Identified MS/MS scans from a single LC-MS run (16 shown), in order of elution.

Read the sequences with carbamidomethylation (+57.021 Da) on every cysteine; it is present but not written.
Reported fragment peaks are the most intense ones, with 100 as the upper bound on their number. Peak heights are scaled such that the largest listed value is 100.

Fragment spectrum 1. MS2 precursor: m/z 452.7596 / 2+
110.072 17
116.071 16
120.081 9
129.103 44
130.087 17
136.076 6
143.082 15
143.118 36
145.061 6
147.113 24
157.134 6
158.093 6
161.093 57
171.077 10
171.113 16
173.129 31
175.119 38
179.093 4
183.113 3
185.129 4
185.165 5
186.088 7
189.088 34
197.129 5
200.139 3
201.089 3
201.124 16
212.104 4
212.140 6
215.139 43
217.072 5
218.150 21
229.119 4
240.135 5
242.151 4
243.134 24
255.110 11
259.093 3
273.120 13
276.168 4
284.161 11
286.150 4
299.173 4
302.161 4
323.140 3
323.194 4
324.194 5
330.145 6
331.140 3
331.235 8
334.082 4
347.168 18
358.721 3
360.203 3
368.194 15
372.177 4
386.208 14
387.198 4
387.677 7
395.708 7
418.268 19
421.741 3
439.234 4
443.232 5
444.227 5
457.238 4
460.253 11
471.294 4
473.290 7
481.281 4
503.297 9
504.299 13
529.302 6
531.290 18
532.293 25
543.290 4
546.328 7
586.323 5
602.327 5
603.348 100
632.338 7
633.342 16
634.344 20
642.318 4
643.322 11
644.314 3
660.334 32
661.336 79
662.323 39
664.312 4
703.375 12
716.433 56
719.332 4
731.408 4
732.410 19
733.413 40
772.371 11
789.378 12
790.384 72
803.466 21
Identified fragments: 147.11: y1 +K; 218.15: y2 +A; 331.24: y3 +I; 418.27: y4 +S; 546.33: y5 +Q; 603.35: y6 +G; 716.43: y7 +L; 358.72: y7++; 803.47: y8 +S; 189.09: b2 +TS; 129.10: y1-H2O; 130.09: y1-NH3; 200.14: y2-H2O; 201.12: y2-NH3; 529.30: y5-NH3; 586.32: y6-NH3; 171.08: b2-H2O; 284.16: b3-H2O; 161.09: a2; 255.11: GQS-H2O internal; 273.12: GQS internal; 299.17: LGQ internal; 386.21: SLGQ internal
What it could be:
1. TSLGQSIAK [very strong, 99%]

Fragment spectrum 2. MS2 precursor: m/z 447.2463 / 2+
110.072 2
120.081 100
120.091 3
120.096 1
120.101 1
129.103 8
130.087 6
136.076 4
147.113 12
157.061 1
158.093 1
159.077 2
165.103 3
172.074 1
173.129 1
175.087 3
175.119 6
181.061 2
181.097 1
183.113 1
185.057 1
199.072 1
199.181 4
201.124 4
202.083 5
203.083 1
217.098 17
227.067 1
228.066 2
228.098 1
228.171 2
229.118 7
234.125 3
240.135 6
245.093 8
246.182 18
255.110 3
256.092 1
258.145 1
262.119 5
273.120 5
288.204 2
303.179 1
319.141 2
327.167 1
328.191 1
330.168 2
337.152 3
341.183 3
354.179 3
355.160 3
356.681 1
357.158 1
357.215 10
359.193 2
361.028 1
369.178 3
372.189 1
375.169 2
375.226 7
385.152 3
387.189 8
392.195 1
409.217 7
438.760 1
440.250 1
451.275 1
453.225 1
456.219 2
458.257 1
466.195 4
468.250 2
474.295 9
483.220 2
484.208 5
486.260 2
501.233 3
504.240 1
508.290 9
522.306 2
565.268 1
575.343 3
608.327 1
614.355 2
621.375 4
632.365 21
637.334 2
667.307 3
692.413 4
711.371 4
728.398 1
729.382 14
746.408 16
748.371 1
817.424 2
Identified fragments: 175.12: y1 +R; 409.22: y3 +YA; 508.29: y4 +V; 621.38: y5 +I; 692.41: y6 +A; 202.08: b2 +SN; 273.12: b3 +A; 158.09: y1-NH3; 392.20: y3-NH3; 185.06: b2-NH3; 255.11: b3-H2O; 256.09: b3-NH3; 369.18: b4-NH3; 468.25: b5-NH3; 136.08: Y immonium
What it could be:
1. SNAIVYAR [strong, 90%]
Likely interfering peptide: FNGTVEVK (2+), giving 147.11: y1; 246.18: y2; 262.12: b2; 319.14: b3; 375.23: y3; 474.30: y4; 575.34: y5; 632.37: y6; 746.41: y7

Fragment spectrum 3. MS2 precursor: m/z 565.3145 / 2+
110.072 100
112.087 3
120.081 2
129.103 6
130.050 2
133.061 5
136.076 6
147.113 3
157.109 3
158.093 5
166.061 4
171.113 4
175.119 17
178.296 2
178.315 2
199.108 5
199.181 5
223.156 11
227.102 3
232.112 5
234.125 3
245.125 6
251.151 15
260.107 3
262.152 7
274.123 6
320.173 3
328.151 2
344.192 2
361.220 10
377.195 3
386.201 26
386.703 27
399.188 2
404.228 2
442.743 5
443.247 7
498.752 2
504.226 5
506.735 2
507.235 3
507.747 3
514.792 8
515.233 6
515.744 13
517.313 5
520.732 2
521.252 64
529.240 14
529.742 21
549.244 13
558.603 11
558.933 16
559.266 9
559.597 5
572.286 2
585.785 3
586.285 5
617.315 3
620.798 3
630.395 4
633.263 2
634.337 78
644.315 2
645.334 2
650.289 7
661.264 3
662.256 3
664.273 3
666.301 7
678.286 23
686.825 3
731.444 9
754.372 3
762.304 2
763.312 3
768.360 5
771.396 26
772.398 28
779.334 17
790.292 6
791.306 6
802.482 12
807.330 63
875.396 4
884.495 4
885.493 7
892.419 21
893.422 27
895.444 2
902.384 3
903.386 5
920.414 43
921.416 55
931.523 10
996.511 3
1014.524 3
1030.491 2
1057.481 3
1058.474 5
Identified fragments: 175.12: y1 +R; 404.23: y3 +QT; 517.31: y4 +I; 630.40: y5 +L; 731.44: y6 +T; 802.48: y7 +A; 931.52: y8 +E; 514.79: y9++ +P; 199.11: b2 +TP; 328.15: b3 +E; 399.19: b4 +A; 157.11: y1-H2O; 158.09: y1-NH3; 171.11: a2; 112.09: R-NH3 immonium
What it could be:
1. TPEATLIQTR [strong, 90%]

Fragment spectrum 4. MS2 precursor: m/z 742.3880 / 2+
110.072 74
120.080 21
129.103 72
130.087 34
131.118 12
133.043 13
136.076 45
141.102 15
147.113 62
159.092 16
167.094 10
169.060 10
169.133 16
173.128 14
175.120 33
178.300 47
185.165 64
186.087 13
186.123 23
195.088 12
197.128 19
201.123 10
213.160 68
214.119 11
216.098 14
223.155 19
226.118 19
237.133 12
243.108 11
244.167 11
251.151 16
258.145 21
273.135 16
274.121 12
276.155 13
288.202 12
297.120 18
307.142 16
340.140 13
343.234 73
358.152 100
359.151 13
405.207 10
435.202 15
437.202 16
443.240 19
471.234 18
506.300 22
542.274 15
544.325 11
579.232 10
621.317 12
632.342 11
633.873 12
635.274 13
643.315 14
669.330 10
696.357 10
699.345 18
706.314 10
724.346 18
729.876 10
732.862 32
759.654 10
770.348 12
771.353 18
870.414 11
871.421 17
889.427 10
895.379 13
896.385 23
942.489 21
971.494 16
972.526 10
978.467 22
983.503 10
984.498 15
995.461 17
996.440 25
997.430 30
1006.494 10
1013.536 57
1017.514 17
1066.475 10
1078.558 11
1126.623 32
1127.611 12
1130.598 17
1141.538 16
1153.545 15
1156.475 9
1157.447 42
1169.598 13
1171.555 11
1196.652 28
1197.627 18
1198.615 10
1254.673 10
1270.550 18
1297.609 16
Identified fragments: 147.11: y1 +K; 343.23: y3 +PV; 506.30: y4 +Y; 942.49: y8; 1013.54: y9 +A; 1126.62: y10 +I; 632.34: y11++ +H; 358.15: b3 +YGH; 471.23: b4 +I; 542.27: b5 +A; 643.32: b6 +T; 978.47: b9 +TYA; 1141.54: b10 +Y; 669.33: b12++ +PV; 129.10: y1-H2O; 130.09: y1-NH3; 340.14: b3-H2O; 889.43: b8-H2O; 443.24: a4; 437.20: ATTY internal; 110.07: H immonium; 136.08: Y immonium
What it could be:
1. YGHIATTYAYPVK [very strong, 99%]

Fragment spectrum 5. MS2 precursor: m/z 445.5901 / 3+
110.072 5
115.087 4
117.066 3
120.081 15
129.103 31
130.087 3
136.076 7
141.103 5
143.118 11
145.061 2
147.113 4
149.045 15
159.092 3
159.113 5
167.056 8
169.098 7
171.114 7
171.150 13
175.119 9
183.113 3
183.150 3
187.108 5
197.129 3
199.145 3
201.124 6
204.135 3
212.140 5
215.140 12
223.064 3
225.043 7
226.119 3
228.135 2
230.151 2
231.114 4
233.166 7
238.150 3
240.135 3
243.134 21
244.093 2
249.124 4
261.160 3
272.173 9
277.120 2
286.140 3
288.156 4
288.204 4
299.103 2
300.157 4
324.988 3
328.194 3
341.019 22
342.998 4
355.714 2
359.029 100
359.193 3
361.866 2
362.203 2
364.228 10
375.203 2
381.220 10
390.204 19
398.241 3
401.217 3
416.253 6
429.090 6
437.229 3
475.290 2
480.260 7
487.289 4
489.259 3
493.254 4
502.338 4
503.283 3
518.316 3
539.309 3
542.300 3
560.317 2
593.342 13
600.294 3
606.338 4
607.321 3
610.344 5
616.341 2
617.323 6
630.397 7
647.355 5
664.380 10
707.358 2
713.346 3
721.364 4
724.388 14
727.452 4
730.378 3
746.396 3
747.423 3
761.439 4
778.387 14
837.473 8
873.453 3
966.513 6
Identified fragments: 175.12: y1 +R; 288.20: y2 +L; 539.31: y4 +NH; 610.34: y5 +A; 724.39: y6 +N; 837.47: y7 +I; 966.51: y8 +E; 199.15: b2 +VV; 707.36: y6-NH3; 171.15: a2; 110.07: H immonium
What it could be:
1. VVGLEINANHLR [strong, 90%]

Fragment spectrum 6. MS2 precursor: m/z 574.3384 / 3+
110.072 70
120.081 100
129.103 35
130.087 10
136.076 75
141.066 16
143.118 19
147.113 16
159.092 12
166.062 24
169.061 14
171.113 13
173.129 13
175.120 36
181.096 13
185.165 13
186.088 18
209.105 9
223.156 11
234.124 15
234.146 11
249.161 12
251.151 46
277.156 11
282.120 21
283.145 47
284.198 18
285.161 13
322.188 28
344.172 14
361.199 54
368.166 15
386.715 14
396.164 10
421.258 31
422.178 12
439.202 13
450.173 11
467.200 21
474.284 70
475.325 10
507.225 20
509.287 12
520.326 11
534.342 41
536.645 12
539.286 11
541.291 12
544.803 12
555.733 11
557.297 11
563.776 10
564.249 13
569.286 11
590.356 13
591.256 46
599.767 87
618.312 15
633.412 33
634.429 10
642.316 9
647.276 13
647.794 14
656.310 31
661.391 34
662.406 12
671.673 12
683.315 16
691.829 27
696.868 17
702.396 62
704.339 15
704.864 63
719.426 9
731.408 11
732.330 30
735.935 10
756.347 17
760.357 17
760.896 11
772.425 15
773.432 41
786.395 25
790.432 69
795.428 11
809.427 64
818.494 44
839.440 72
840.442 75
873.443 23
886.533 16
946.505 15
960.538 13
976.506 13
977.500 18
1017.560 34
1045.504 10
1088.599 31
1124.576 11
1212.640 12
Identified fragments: 147.11: y1 +K; 234.15: y2 +S; 475.33: y4 +KL; 960.54: y9; 1017.56: y10 +G; 509.29: y10++; 1088.60: y11 +A; 544.80: y11++; 735.94: y15++; 536.65: y16+++ +H; 251.15: b2 +IH; 322.19: b3 +A; 421.26: b4 +V; 534.34: b5 +L; 633.41: b6 +V; 818.49: b9 +AGG; 129.10: y1-H2O; 130.09: y1-NH3; 223.16: a2; 110.07: H immonium
What it could be:
1. IHAVLVAGGVEAEKLSK [very strong, 99%]

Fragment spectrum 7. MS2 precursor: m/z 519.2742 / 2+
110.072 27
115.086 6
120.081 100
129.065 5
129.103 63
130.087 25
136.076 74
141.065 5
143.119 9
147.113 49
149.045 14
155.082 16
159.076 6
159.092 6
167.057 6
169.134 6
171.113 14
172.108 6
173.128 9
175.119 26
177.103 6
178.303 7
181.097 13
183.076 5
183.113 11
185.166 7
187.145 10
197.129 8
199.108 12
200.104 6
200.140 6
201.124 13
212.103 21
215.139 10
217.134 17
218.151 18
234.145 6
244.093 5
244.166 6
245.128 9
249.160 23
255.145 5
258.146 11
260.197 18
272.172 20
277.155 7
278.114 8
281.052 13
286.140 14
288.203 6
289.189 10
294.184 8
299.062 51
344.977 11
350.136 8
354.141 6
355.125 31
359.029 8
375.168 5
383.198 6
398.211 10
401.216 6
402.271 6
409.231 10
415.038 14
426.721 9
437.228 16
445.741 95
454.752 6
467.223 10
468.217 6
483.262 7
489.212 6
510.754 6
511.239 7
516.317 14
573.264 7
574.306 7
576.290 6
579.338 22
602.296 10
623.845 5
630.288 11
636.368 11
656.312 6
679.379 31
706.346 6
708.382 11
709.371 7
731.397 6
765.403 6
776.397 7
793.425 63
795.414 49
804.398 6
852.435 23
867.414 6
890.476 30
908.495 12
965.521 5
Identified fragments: 147.11: y1 +K; 218.15: y2 +A; 289.19: y3 +A; 402.27: y4 +L; 516.32: y5 +N; 679.38: y6 +Y; 793.43: y7 +N; 890.48: y8 +P; 445.74: y8++; 245.13: b2 +FP; 129.10: y1-H2O; 130.09: y1-NH3; 200.14: y2-H2O; 201.12: y2-NH3; 776.40: y7-NH3; 437.23: y8-NH3++; 217.13: a2; 375.17: PNY internal; 489.21: PNYN internal; 602.30: PNYNL internal; 120.08: F immonium; 136.08: Y immonium
What it could be:
1. FPNYNLAAK [very strong, 99%]

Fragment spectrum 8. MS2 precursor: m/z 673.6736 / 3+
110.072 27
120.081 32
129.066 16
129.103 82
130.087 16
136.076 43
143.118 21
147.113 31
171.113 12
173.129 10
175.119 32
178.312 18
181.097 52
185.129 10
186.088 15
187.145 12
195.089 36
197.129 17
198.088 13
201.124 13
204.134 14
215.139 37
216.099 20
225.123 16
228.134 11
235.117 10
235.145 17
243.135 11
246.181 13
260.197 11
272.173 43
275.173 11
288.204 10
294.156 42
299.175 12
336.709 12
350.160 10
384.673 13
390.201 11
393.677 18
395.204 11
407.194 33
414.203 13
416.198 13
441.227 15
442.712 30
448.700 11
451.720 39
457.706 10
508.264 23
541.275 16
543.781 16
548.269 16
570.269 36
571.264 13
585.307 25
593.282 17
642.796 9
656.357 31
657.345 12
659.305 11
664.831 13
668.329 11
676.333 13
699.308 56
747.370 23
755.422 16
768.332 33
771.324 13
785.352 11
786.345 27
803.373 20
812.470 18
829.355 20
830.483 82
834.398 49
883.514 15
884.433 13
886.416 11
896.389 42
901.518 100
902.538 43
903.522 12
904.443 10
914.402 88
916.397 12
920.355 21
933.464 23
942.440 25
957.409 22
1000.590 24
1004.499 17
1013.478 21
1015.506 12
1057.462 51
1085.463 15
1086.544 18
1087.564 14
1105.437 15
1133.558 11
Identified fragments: 147.11: y1 +K; 204.13: y2 +G; 275.17: y3 +A; 390.20: y4 +D; 548.27: y6 +SA; 676.33: y7 +Q; 747.37: y8 +A; 834.40: y9 +S; 933.46: y10 +V; 1004.50: y11 +A; 235.12: b2 +HP; 416.20: b7++; 451.72: b8++ +A; 1015.51: b9 +L; 508.26: b9++; 1086.54: b10 +A; 543.78: b10++; 129.10: y1-H2O; 130.09: y1-NH3; 659.31: y7-NH3; 407.19: b7-H2O++; 884.43: b8-H2O; 442.71: b8-H2O++; 110.07: H immonium
What it could be:
1. HPHMNITALAVSAQSADAGK [very strong, 99%]

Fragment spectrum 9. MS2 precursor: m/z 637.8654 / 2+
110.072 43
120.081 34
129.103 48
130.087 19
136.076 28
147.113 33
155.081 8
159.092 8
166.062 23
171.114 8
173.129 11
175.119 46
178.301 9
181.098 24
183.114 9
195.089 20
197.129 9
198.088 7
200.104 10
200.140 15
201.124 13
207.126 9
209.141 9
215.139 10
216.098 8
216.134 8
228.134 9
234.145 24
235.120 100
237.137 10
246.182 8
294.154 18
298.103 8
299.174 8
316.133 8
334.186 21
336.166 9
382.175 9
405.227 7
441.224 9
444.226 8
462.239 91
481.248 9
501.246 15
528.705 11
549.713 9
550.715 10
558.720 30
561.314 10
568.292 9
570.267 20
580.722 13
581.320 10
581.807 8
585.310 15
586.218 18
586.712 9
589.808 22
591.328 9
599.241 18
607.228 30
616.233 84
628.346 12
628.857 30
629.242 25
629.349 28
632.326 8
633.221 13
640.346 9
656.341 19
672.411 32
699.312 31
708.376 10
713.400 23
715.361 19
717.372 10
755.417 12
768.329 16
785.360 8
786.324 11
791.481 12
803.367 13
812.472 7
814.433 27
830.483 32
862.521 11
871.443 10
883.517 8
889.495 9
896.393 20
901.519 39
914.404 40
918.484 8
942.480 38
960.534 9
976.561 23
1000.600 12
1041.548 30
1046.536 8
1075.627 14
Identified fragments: 175.12: y1 +R; 791.48: y6; 862.52: y7 +A; 976.56: y8 +N; 1075.63: y9 +V; 200.10: b2 +QA; 299.17: b3 +V; 628.86: precursor-H2O++; 629.35: precursor-NH3++; 120.08: F immonium
What it could be:
1. QAVNAEVFLKR [strong, 90%]

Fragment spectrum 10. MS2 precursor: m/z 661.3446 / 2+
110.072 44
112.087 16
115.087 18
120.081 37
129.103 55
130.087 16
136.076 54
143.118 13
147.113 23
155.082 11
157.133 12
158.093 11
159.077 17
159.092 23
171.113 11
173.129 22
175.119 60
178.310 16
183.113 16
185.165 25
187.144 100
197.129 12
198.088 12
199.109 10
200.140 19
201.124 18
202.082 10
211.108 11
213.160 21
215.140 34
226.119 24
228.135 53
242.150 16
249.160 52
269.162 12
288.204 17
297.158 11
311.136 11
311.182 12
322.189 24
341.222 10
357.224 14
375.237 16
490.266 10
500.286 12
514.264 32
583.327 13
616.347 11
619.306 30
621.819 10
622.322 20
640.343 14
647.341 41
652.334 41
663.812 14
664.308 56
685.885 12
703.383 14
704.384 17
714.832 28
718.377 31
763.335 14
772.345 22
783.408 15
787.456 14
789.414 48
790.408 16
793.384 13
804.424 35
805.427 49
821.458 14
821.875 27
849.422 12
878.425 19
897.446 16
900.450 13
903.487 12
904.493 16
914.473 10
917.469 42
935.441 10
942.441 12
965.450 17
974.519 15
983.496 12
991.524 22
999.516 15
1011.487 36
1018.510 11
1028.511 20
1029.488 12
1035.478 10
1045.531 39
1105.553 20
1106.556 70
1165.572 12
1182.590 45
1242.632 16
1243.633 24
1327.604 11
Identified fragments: 175.12: y1 +R; 288.20: y2 +L; 375.24: y3 +S; 490.27: y4 +D; 619.31: y5 +E; 718.38: y6 +V; 789.41: y7 +A; 917.47: y8 +Q; 1045.53: y9 +Q; 703.38: b6; 158.09: y1-NH3; 357.22: y3-H2O; 900.45: y8-NH3; 1028.51: y9-NH3; 514.26: y9-H2O++; 249.16: a2; 652.33: precursor-H2O++; 112.09: R-NH3 immonium; 136.08: Y immonium
What it could be:
1. YIQQAVEDSLR [very strong, 99%]

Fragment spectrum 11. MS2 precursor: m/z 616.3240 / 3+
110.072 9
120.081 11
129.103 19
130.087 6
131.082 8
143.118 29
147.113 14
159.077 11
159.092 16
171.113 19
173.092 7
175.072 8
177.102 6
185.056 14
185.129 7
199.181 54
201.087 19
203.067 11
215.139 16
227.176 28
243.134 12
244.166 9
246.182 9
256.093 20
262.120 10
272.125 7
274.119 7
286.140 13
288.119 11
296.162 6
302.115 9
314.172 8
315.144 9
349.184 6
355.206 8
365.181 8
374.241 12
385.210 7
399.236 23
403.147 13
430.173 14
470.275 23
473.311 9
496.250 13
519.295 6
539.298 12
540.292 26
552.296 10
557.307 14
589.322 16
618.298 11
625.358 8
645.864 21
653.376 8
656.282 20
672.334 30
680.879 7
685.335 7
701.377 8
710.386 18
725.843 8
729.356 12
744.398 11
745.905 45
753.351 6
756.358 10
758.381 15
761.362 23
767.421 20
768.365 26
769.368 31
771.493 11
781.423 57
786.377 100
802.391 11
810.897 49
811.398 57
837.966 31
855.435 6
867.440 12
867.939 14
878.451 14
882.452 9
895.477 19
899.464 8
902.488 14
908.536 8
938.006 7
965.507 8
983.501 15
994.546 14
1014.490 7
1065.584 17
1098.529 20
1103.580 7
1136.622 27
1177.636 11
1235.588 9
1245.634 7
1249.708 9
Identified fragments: 349.18: y3 +SSR; 496.25: y4 +F; 656.28: y5 +C; 769.37: y6 +L; 882.45: y7 +I; 983.50: y8 +T; 1098.53: y9 +D; 1235.59: y10 +H; 618.30: y10++; 725.84: y12++ +NT; 761.36: y13++ +A; 810.90: y14++ +V; 867.44: y15++ +L; 227.18: b2 +LL; 965.51: b9; 802.39: y14-NH3++; 199.18: a2; 110.07: H immonium; 120.08: F immonium; 811.40: y14++ 13C; 867.94: y15++ 13C
What it could be:
1. LLVANTHDTILCFSSR [very strong, 99%]
Likely interfering peptide: VADWQIAAVQNIGQHAK (3+), giving 147.11: y1; 171.11: b2; 286.14: b3; 540.29: y5; 653.38: y6; 767.42: y7; 855.44: b8; 895.48: y8; 994.55: y9; 1065.58: y10; 1136.62: y11; 1249.71: y12

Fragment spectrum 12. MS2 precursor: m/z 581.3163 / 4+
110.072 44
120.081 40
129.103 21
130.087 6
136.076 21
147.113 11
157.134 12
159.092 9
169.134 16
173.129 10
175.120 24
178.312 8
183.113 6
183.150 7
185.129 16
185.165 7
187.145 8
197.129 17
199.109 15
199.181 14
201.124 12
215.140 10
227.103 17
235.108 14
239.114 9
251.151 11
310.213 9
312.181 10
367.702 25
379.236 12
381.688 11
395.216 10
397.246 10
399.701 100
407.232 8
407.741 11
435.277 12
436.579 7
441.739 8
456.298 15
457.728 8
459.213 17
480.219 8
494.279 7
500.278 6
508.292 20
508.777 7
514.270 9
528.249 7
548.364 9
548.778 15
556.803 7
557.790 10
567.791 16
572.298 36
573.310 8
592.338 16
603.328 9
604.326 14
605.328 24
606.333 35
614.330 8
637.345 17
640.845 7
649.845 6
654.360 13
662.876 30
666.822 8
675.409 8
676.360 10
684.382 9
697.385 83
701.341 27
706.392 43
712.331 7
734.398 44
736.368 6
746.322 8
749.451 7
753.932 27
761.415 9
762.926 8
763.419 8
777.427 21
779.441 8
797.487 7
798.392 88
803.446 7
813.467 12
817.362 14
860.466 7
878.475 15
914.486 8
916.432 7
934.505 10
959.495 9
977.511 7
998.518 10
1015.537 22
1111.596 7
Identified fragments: 175.12: y1 +R; 312.18: y2 +H; 459.21: y3 +M(ox); 572.30: y4 +L; 701.34: y5 +E; 798.39: y6 +P; 399.70: y6++; 998.52: y8 +SI; 1111.60: y9 +L; 654.36: y11++ +PV; 436.58: y11+++; 185.13: b2 +IA; 435.28: b4 +IH; 548.36: b5 +L; 777.43: b7 +ND; 878.48: b8 +T; 1015.54: b9 +H; 556.80: b10++ +P; 606.33: b11++ +V; 662.88: b12++ +L; 706.39: b13++ +S; 762.93: b14++ +I; 395.22: y3-CH4SO; 637.35: y5-CH4SO; 734.40: y6-CH4SO; 367.70: y6-CH4SO++; 860.47: b8-H2O; 697.39: b13-H2O++; 753.93: b14-H2O++; 157.13: a2; 169.13: PV-CO internal; 173.13: LS-CO internal; 183.11: LS-H2O internal; 197.13: PV internal; 199.11: PE-CO internal; 201.12: LS internal; 227.10: PE internal; 239.11: TH internal; 251.15: IH internal; 310.21: PVL internal; 397.25: PVLS internal; 480.22: HLND internal; 110.07: H immonium
What it could be:
1. IAIHLNDTHPVLSIPELM(ox)HR [very strong, 99%]

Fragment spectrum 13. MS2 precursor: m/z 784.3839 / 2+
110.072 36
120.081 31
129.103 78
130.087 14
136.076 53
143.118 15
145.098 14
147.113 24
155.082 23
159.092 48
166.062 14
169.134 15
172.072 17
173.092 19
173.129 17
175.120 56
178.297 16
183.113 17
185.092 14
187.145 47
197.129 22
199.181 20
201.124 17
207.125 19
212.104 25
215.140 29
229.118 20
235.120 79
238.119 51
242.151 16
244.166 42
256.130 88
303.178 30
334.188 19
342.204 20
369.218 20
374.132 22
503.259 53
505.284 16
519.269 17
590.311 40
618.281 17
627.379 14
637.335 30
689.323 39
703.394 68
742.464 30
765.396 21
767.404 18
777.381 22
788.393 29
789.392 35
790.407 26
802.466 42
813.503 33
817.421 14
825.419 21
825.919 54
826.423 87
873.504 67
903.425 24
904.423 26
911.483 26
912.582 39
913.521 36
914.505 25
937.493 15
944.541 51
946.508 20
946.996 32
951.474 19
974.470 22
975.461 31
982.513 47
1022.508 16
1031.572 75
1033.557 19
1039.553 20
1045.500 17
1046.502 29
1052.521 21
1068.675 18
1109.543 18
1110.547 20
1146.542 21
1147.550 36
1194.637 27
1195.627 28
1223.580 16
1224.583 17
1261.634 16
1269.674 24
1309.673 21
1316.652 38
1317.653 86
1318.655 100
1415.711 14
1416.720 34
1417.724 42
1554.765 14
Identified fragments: 175.12: y1 +R; 519.27: y4 +ACL; 590.31: y5 +A; 703.39: y6 +L; 802.47: y7 +V; 873.50: y8 +A; 944.54: y9 +A; 1031.57: y10 +S; 1194.64: y11 +Y; 1309.67: y12 +D; 172.07: b2 +NG; 374.13: b4 +SD; 136.08: Y immonium
What it could be:
1. NGSDYSAAVLAACLR [very strong, 99%]

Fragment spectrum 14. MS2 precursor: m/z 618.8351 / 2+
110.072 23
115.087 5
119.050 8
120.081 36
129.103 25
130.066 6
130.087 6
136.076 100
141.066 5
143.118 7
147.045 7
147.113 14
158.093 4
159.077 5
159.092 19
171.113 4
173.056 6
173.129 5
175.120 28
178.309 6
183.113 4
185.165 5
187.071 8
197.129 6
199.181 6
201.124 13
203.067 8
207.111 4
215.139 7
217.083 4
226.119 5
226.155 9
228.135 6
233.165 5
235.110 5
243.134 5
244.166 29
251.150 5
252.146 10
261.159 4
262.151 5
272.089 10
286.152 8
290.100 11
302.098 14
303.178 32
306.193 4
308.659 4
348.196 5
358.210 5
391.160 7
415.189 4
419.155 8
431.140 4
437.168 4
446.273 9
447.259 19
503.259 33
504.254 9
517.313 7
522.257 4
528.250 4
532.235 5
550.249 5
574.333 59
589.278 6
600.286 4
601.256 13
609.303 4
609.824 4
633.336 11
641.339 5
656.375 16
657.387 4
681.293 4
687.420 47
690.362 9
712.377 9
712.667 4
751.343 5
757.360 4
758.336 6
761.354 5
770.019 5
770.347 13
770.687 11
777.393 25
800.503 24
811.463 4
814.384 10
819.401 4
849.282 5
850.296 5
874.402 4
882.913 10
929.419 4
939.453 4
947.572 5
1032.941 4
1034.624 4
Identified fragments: 175.12: y1 +R; 446.27: y4 +GLT; 517.31: y5 +A; 574.33: y6 +G; 687.42: y7 +L; 800.50: y8 +L; 947.57: y9 +F; 203.07: b2 +SD; 290.10: b3 +S; 437.17: b4 +F; 550.25: b5 +L; 158.09: y1-NH3; 272.09: b3-H2O; 419.16: b4-H2O; 522.26: a5; 609.82: precursor-H2O++; 348.20: SFL internal; 120.08: F immonium
What it could be:
1. SDSFLLGAGLTR [very strong, 99%]

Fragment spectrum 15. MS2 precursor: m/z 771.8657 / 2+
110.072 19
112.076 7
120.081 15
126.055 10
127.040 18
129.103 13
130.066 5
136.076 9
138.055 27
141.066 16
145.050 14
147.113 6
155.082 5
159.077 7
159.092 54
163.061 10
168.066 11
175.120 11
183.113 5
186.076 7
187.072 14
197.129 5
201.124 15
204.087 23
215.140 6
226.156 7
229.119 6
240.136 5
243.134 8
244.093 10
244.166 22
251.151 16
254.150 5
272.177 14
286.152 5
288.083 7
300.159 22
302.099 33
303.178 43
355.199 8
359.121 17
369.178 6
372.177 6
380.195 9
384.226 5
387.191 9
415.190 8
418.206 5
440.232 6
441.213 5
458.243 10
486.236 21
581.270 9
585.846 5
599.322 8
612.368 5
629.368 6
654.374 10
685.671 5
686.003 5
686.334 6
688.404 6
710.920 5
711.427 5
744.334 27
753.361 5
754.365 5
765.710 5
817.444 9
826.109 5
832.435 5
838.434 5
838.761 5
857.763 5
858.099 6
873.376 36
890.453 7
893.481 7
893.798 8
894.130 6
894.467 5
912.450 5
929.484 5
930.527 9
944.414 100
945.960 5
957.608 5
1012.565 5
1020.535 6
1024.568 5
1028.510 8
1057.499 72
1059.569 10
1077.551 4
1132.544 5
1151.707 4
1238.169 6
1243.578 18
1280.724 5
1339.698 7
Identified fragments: 175.12: y1 +R; 303.18: y2 +Q; 418.21: y3 +D; 581.27: y4 +Y; 744.33: y5 +Y; 873.38: y6 +E; 944.41: y7 +A; 1057.50: y8 +L; 1243.58: y9 +W; 187.07: b2 +AD; 300.16: b3 +L; 486.24: b4 +W; 599.32: b5 +L; 286.15: y2-NH3; 159.08: a2; 458.24: a4; 136.08: Y immonium; 159.09: W immonium
What it could be:
1. ADLWLAEYYDQR [very strong, 99%]

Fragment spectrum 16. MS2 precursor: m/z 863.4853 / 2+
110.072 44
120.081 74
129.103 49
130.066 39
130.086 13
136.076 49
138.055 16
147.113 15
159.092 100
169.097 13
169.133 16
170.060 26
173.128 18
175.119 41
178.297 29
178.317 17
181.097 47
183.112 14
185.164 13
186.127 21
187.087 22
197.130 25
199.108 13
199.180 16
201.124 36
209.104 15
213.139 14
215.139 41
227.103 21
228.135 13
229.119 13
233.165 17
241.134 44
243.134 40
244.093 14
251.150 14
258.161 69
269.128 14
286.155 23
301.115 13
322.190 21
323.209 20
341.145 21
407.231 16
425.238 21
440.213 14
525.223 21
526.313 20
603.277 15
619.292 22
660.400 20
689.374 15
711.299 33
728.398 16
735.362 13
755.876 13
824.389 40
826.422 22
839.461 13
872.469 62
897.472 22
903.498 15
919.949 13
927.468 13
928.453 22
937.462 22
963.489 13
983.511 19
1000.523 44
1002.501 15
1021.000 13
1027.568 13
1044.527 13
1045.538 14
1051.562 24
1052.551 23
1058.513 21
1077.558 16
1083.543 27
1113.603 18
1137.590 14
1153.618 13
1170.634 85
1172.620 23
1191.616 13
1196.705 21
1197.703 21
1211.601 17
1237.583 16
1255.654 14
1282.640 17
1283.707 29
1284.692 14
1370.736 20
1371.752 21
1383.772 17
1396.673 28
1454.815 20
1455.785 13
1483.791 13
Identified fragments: 175.12: y1 +R; 872.47: y7; 1000.52: y8 +Q; 1113.60: y9 +I; 1170.63: y10 +G; 1283.71: y11 +I; 1370.74: y12 +S; 243.13: b2 +EL; 983.51: y8-NH3; 1153.62: y10-NH3; 425.24: b4-H2O; 215.14: a2
What it could be:
1. ELLSIGIQPDVLICR [very strong, 99%]

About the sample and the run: The peptides come from proteins digested with trypsin. Mass spectrometer: Orbitrap Fusion Lumos. Fragmentation method: HCD.